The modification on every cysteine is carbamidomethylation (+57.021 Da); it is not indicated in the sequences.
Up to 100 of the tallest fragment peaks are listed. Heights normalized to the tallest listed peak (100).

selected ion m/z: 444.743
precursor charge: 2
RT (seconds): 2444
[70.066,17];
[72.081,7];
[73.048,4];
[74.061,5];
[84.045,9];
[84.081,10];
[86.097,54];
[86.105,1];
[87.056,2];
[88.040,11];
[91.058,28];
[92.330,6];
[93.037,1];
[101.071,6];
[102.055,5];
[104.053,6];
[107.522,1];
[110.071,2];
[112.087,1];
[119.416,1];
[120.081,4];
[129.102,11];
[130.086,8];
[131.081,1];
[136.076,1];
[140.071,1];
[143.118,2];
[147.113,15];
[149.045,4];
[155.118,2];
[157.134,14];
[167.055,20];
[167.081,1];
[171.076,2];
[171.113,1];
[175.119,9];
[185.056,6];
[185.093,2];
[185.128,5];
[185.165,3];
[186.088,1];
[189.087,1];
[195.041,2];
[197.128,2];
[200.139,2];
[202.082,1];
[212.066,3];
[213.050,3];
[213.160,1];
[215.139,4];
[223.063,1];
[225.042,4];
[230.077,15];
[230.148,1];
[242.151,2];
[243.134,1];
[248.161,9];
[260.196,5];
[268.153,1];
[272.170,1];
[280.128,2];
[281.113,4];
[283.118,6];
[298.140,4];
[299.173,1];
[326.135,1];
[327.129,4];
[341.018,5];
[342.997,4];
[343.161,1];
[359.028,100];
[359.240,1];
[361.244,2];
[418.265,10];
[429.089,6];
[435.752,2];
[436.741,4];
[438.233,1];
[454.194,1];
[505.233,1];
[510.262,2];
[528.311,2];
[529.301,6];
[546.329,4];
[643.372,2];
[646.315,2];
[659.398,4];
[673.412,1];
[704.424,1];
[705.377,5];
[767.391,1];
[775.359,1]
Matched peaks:
74.061: imm(T)
84.045: imm(Q-NH3)
84.081: imm(K-NH3)
86.097: imm(L/I)
87.056: imm(N)
88.040: a1
101.071: imm(Q)
129.102: y1-H2O
130.086: y1-NH3
147.113: y1
202.082: a2
212.066: b2-H2O
213.050: b2-NH3
230.077: b2
230.148: y2-H2O
248.161: y2
299.173: internal IQG
326.135: b3-NH3
343.161: b3
361.244: y3
418.265: y4
454.194: b4-NH3
528.311: y5-H2O
529.301: y5-NH3
546.329: y5
Sequence: DNIQGITK (fairly high) or STGPAASGLK (very low)
Another sequence also explains some of the peaks.
PTMs: none
Elemental formula: C37H65N11O14
Order not fixed by the main ion series: D1-N2

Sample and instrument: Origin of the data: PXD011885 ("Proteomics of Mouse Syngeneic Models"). The sample analysed here came from Mus musculus. Sample conditions: strain: 4T1; tumor type: breast cancer; extract: membrane-enriched fraction. Protease for the digest: trypsin. Run on Q Exactive, fragmented with HCD.